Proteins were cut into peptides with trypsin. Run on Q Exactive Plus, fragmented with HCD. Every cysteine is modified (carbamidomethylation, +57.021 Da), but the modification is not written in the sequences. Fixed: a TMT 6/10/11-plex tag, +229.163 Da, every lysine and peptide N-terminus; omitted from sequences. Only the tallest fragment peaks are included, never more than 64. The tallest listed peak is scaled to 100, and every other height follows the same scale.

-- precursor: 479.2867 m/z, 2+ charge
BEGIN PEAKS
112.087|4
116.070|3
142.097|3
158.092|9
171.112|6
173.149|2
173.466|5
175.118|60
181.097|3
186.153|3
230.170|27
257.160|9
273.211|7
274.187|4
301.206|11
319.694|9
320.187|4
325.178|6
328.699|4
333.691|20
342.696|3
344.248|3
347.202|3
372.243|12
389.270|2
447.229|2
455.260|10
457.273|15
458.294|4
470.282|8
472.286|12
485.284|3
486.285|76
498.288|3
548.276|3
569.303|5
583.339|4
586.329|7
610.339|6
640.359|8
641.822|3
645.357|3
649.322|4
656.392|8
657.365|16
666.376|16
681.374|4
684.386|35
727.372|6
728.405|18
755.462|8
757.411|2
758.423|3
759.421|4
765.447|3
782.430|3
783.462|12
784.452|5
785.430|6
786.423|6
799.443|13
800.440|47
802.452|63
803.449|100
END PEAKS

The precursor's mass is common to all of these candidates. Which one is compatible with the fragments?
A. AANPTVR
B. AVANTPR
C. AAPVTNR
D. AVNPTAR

Answer: A, AANPTVR. The b and y ion matches total 10 for A, 4 for B, 6 for C and 5 for D.

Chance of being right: 0.99
Annotation:
- immonium R-17, 112.087
- y1-17, 158.092
- y1, 175.118
- intact tag, 230.170
- y2-17, 257.160
- a1, 273.211
- y2, 274.187
- b1, 301.206
- a2, 344.248
- b2, 372.243
- y4-17, 455.260
- a3, 458.294
- prec-18^2, 470.282
- y4, 472.286
- b3, 486.285
- y5-17, 569.303
- b4, 583.339
- y5, 586.329
- a5, 656.392
- y6, 657.365
- b5-18, 666.376
- b5, 684.386
- b6-18, 765.447